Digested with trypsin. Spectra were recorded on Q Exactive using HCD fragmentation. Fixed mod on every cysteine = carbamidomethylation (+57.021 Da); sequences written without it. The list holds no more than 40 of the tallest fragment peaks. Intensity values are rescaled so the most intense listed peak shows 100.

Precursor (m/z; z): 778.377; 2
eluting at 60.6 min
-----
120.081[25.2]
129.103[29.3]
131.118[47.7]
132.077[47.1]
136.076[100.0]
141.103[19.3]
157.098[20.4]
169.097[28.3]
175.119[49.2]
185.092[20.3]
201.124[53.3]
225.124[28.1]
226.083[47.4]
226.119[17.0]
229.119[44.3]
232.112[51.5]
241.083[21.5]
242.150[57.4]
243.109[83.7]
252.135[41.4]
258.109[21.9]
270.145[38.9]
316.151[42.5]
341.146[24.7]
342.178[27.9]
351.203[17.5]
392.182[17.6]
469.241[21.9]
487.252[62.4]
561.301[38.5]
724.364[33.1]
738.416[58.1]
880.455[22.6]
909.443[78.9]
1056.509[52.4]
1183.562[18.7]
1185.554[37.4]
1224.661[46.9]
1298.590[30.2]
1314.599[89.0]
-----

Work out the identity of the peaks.
immonium F at 120.08 | immonium Y at 136.08 | y1 at 175.12 | int(TV) at 201.12 | b2-NH3 at 225.12 | int(VE) at 229.12 | b2 at 242.15 | int(QE) at 258.11 | y4-NH3 at 487.25 | y5 at 561.30 | y6 at 724.36 | y8 at 909.44 | y9 at 1056.51 | y10 at 1185.55 | y11 at 1314.60

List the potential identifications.
1. IQEEFGQYGTVER, probability 99%